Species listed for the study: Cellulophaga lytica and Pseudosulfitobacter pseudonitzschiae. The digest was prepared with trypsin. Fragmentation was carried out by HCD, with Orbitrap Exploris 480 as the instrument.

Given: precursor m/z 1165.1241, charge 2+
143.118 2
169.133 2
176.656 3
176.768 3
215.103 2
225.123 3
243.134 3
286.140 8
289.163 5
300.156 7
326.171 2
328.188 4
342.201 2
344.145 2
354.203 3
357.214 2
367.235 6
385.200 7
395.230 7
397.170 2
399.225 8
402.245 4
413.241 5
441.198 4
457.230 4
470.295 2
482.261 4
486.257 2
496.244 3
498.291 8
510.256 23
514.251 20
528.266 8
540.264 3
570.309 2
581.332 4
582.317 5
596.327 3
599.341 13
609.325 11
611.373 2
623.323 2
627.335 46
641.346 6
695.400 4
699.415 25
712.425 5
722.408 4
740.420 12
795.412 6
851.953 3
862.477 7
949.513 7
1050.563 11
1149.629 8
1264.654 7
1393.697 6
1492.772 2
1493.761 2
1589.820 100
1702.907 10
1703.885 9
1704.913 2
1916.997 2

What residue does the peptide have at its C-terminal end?
The residue is arginine (R).

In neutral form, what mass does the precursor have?
2328.234 Da. Working: subtract the proton mass 1.00728 from the m/z, then multiply by 2.

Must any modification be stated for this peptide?
Nope.

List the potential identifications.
{"ELGIDVIPVEDVTSYPSILGGR": 0.99}

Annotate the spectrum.
215.103  internal DV
225.123  b2-H2O
243.134  b2
286.140  internal GID
289.163  y3
300.156  b3
326.171  internal PVE
328.188  internal IDV
344.145  internal VED
395.230  b4-H2O
399.225  internal LGID
402.245  y4
413.241  b4
441.198  internal PVED
510.256  b5-H2O
528.266  b5
540.264  internal PVEDV
599.341  a6
609.325  b6-H2O
627.335  b6
699.415  y7
712.425  a7
722.408  b7-H2O
740.420  b7
795.412  y15++
851.953  y16++
862.477  y8
949.513  y9
1050.563  y10
1149.629  y11
1264.654  y12
1393.697  y13
1492.772  y14
1589.820  y15
1702.907  y16
1916.997  y18

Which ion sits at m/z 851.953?
The peak at m/z 851.953 belongs to y16++, i.e. the last 16 residues (IPVEDVTSYPSILGGR), charge 2+.